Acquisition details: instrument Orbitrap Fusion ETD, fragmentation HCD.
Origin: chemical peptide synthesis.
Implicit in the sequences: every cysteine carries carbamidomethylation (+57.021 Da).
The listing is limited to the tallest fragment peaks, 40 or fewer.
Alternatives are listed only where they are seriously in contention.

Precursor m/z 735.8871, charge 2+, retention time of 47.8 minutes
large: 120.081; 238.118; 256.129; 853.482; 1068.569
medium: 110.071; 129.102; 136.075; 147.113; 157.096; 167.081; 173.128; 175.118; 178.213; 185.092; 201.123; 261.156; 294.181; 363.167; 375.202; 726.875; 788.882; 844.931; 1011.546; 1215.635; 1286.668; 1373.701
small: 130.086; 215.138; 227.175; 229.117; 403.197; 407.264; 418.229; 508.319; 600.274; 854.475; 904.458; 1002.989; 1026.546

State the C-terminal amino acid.
Lysine, symbol K.

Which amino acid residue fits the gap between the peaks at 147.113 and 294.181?
Here the gap is 147.068, a match for phenylalanine (F) with its residue mass of 147.068.

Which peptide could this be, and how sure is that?
PSAFGGTPTFTLFK
Posterior probability: 0.99
Runners-up: none

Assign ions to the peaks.
120.081 imm(F)
129.102 y1-H2O
130.086 y1-NH3
147.113 y1
157.096 a2
167.081 b2-H2O
185.092 b2
215.138 internal-TL
238.118 b3-H2O
256.129 b3
261.156 internal-LF
294.181 y2
363.167 internal-SAFG
375.202 a4
403.197 b4
407.264 y3
508.319 y4
600.274 b7-H2O
726.875 p-H2O++
853.482 y7
854.475 y7 M+1
1011.546 y9
1068.569 y10
1215.635 y11
1286.668 y12
1373.701 y13

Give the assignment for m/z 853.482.
What appears at m/z 853.482 is y7, namely the last 7 residues (PTFTLFK), charge 1+.

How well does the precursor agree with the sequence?
Since the calculated m/z is 735.8850, the error works out to +2.8 ppm.

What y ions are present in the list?
y1, y2, y3, y4, y7, y9, y10, y11, y12 and y13.